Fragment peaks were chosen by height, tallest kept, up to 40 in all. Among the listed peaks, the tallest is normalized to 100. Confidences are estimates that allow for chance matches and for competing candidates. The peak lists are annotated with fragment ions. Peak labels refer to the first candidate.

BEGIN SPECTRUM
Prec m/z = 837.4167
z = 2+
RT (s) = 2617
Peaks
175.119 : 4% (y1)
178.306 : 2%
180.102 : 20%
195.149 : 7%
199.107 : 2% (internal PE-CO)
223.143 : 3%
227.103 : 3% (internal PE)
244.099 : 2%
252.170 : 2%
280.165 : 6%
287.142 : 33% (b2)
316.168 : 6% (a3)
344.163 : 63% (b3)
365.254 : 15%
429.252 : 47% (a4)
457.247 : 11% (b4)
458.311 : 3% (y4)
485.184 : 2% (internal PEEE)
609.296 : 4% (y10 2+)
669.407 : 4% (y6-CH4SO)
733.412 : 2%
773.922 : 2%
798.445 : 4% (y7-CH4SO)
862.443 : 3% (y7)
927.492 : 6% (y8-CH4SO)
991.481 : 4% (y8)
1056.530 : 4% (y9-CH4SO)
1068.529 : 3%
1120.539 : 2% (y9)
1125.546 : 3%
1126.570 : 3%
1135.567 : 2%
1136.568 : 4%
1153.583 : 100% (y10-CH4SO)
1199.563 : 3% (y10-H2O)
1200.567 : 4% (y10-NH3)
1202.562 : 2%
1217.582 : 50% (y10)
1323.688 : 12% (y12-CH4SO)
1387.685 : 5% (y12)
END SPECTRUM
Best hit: [+42.0106]-IMGIPEEEQM[+15.9949]GLLR
How sure: 0.85
Next best: other, 0.15
PTMs: acetylation on the N-terminus and oxidation on M10; Share of listed intensity explained: 83%; Backbone bonds with an ion: 8 of 13; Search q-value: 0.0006; Observed mass: 1672.819 Da; Residues the ladder does not order: I1-M2, E8-M10, G11-L13

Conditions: enzyme=trypsin. The instrument in this experiment was Orbitrap Fusion Lumos; ions were fragmented by HCD.